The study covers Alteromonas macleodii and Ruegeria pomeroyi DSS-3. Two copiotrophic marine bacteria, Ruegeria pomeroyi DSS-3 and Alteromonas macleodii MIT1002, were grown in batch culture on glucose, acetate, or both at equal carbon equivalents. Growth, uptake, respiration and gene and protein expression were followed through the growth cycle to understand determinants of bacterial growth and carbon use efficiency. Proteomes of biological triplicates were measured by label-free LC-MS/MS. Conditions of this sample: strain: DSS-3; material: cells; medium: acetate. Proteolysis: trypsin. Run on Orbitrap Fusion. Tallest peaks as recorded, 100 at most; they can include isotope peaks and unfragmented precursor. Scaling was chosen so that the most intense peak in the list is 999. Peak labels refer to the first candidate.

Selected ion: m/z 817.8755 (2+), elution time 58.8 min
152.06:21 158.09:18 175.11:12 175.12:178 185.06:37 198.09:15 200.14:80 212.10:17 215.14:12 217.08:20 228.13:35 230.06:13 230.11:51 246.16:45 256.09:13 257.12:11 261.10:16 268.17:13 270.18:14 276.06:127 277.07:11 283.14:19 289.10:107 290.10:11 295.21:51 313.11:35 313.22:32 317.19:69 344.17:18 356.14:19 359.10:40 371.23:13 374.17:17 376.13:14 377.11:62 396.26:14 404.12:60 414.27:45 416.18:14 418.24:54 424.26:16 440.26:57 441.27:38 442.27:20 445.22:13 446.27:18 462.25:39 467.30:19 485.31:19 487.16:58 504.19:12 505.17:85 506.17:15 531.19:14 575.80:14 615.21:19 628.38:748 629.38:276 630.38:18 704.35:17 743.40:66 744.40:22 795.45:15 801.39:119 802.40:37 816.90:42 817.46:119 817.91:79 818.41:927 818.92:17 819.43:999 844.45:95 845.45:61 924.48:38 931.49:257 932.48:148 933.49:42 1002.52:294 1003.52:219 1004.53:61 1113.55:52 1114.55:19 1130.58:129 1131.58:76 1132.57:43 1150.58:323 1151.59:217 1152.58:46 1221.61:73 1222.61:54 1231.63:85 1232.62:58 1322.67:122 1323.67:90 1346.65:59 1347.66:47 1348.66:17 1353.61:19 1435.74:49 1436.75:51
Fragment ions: 175.12 -> y1, 246.16 -> y2, 317.19 -> y3, 418.24 -> y4, 628.38 -> y6, 743.40 -> y7, 844.45 -> y8, 931.49 -> y9, 1002.52 -> y10, 1130.58 -> y11, 1231.63 -> y12, 1346.65 -> y13, 289.10 -> b3, 404.12 -> b4, 505.17 -> b5, 158.09 -> y1-NH3, 1113.55 -> y11-NH3, 487.16 -> b5-H2O, 615.21 -> b6-H2O, 261.10 -> a3, 376.13 -> a4, 212.10 -> int(TQ-H2O), 215.14 -> int(LT), 217.08 -> int(DT), 230.11 -> int(TQ), 276.06 -> int(C[Carbamidomethyl]D), 359.10 -> int(C[Carbamidomethyl]DT-H2O), 377.11 -> int(C[Carbamidomethyl]DT), 416.18 -> int(DTQA), 277.07 -> int(C[Carbamidomethyl]D) M+1, 290.10 -> b3 M+1, 506.17 -> b5 M+1, 629.38 -> y6 M+1, 630.38 -> y6 M+2, 744.40 -> y7 M+1, 845.45 -> y8 M+1, 932.48 -> y9 M+1, 933.49 -> y9 M+2, 1003.52 -> y10 M+1, 1004.53 -> y10 M+2, 1114.55 -> y11-NH3 M+1, 1131.58 -> y11 M+1, 1232.62 -> y12 M+1, 1347.66 -> y13 M+1, 1348.66 -> y13 M+2
Match: GAC[Carbamidomethyl]DTQASTDPLTAAR, near certain
Elemental formula: C64H107N21O27S
Precursor error: -0.1 ppm
Share of listed intensity explained: 48%
Cleavages seen: 12 of 15
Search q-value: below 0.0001
Protein's organism: Ruegeria pomeroyi
Neutral mass: 1633.736 Da
Apparently also in the isolation window: AKLTAPEELNQPPAR (2+), giving 200.14 -> b2, 313.22 -> b3, 414.27 -> b4, 440.26 -> y4, 485.31 -> b5, 1150.58 -> y10, 1221.61 -> y11, 1322.67 -> y12, 1435.74 -> y13